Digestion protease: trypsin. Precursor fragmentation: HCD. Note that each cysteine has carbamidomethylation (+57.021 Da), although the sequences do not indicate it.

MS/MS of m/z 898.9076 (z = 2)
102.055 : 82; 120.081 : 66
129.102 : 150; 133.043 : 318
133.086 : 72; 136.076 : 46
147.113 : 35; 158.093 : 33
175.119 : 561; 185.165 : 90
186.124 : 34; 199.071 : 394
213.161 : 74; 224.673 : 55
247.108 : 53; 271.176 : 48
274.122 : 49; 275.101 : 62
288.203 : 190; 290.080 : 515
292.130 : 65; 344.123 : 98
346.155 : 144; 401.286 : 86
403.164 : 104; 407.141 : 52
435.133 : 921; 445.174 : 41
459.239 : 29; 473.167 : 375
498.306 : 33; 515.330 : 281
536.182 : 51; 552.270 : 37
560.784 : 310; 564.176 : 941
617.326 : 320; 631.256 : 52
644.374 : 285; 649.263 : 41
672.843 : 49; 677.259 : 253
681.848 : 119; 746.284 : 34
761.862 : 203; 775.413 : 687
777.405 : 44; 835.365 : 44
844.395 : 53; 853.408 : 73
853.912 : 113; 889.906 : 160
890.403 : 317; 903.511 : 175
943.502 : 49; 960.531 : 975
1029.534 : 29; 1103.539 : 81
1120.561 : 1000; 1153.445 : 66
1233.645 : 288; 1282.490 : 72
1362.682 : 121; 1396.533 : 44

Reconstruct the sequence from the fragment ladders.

In neutral form, the 2+ precursor at m/z 898.9076 has a mass of 1795.801 Da.

y ions: C-terminus first, starting mass water plus a proton (19.018):
y1 175.119: +156.101 = R
y2 288.203: +113.084 = L/I
y3 401.286: +113.083 = L/I
y4 515.330: +114.044 = N
y5 644.374: +129.044 = E
y6 775.413: +131.039 = M
y7 903.511: +128.098 = K
y8 960.531: +57.020 = G
y9 1120.561: +160.030 = C(+57.02)
y10 1233.645: +113.084 = L/I
y11 1362.682: +129.037 = E
The last y ion falls 434.13 short of MH+, which corresponds to an unread stretch

The b ladder begins at 1.007 (a proton) and is read from the N-terminus:
b ion 275.101: +274.094 = an unread stretch
b ion 435.133: +160.032 = C(+57.02)
b ion 564.176: +129.043 = E
b ion 677.259: +113.083 = L/I
b ion 1153.445: +476.186 = an unread stretch
b ion 1282.490: +129.045 = E
b ion 1396.533: +114.043 = N
Delta mass, final b ion to full peptide (MH+ minus water): 382.26 = an unread stretch

What the steps support is [gap 274.094]CELCGKMENLLR; they leave the rest open. Mass does not tell L from I, so L stands for either.

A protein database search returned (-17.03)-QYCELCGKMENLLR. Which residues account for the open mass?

- (-17.03)-QY: calculated 274.095, observed 274.094
The whole peptide comes to 1795.806 Da, against 1795.801 measured.

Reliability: 0.99
Fragment assignments:
* 175.12 = y1
* 288.20 = y2
* 401.29 = y3
* 515.33 = y4
* 644.37 = y5
* 775.41 = y6
* 903.51 = y7
* 960.53 = y8
* 1120.56 = y9
* 560.78 = y9++
* 1233.65 = y10
* 617.33 = y10++
* 1362.68 = y11
* 681.85 = y11++
* 761.86 = y12++
* 275.10 = b2
* 435.13 = b3
* 564.18 = b4
* 677.26 = b5
* 1153.45 = b9
* 1282.49 = b10
* 1396.53 = b11
* 158.09 = y1-NH3
* 271.18 = y2-NH3
* 498.31 = y4-NH3
* 943.50 = y8-NH3
* 1103.54 = y9-NH3
* 552.27 = y9-NH3++
* 672.84 = y11-H2O++
* 247.11 = a2
* 407.14 = a3
* 536.18 = a4
* 649.26 = a5
* 889.91 = parent-H2O++
* 890.40 = parent-NH3++
* 186.12 = GK internal
* 274.12 = LC internal
* 290.08 = CE internal
* 346.16 = CGK internal
* 403.16 = CEL internal
* 459.24 = LCGK internal
* 102.06 = immonium E
* 133.04 = immonium C(cam)
* 136.08 = immonium Y